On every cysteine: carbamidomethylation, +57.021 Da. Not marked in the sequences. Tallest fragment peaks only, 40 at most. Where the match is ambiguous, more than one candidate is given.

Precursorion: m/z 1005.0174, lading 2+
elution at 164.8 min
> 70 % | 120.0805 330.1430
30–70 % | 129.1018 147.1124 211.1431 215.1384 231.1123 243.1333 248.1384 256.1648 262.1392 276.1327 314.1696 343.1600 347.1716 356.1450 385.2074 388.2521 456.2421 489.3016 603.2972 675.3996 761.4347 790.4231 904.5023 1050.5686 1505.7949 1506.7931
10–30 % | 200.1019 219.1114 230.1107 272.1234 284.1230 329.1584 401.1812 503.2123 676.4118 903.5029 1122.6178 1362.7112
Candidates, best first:
- QFAAQTPEEFVSSLLVDK [probable, 90%]
Mods: none
Elemental formula: C91H141N21O30
Mass error: +2.5 ppm
Matched intensity: 42%
Bond coverage: 6 of 17
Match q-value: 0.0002
Order not fixed by the main ion series: Q1-F2, A4-T6, P7-V11, S12-V16
Identified fragments: imm(F) at 120.0805 | y1-H2O at 129.1018 | y1 at 147.1124 | a2 at 248.1384 | y2 at 262.1392 | b2 at 276.1327 | b3-H2O at 329.1584 | b3-NH3 at 330.1430 | b3 at 347.1716 | int(PEE) at 356.1450 | b4-NH3 at 401.1812 | int(PEEF) at 503.2123 | y7 at 761.4347 | y12 at 1362.7112

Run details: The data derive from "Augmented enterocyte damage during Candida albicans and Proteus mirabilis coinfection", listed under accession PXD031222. Species listed for the study: Candida albicans and Proteus mirabilis HI4320. Proteolytic enzyme: trypsin. Analysis was carried out on Q Exactive HF.